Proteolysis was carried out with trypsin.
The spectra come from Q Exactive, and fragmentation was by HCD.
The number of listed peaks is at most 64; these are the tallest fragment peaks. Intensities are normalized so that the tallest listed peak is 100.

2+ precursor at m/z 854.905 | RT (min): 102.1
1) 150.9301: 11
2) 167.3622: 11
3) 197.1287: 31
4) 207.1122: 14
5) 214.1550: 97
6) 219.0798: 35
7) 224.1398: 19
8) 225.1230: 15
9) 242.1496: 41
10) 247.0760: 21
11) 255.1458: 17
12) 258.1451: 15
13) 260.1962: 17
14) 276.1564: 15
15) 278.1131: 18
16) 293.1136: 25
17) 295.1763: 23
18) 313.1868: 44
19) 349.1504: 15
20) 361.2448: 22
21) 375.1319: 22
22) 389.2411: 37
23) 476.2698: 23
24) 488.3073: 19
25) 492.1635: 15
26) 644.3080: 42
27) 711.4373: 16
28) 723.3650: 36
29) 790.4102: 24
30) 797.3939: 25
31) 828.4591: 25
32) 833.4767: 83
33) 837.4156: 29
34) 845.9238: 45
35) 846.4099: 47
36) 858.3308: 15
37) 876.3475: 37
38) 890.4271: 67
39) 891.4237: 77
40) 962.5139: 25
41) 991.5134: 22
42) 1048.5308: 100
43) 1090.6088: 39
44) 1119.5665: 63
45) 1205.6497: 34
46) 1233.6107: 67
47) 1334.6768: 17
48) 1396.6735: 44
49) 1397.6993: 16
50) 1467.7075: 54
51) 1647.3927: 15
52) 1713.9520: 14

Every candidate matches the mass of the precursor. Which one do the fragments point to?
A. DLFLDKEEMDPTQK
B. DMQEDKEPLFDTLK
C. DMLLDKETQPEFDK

Which one? B, DMQEDKEPLFDTLK.

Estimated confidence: very high
Annotation:
833.4767 y7
846.4099 parent-NH3++
1090.6088 y9
876.3475 b7
723.3650 y12-NH3++
219.0798 a2
1205.6497 y10
797.3939 y13++
962.5139 y8
476.2698 y4
361.2448 y3
375.1319 b3
247.0760 b2
260.1962 y2
1334.6768 y11
858.3308 b7-H2O